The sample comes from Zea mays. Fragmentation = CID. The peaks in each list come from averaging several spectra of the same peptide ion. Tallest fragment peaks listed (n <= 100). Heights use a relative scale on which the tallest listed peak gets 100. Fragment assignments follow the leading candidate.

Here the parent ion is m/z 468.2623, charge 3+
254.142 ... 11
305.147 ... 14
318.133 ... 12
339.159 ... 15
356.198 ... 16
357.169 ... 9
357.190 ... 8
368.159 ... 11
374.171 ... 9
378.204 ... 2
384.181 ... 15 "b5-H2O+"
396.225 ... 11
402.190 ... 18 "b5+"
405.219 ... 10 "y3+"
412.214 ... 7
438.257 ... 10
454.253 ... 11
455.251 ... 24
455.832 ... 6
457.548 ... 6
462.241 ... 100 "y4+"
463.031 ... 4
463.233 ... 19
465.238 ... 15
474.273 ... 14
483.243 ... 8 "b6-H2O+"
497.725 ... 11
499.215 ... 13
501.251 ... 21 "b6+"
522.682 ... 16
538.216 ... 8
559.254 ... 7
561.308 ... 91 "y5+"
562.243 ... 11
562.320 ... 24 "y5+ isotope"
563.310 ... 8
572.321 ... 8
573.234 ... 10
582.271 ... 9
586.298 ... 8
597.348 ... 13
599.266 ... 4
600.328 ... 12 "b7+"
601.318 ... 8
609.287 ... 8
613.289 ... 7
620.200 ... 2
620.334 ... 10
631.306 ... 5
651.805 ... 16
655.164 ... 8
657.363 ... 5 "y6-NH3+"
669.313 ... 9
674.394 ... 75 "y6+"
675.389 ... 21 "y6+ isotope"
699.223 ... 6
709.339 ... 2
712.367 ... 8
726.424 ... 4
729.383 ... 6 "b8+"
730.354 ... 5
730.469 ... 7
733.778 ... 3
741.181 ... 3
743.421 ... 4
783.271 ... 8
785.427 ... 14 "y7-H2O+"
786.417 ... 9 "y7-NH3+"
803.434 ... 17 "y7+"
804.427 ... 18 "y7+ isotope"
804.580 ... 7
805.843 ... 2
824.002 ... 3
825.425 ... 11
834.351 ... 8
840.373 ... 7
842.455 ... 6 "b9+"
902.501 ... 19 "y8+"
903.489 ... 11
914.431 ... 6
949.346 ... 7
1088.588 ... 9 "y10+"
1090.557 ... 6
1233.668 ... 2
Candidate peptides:
- VAGSSVVELVGMVR [confident, 99%]
Modified residues: none | Matched intensity: 47% | Cleavages seen: 8 of 13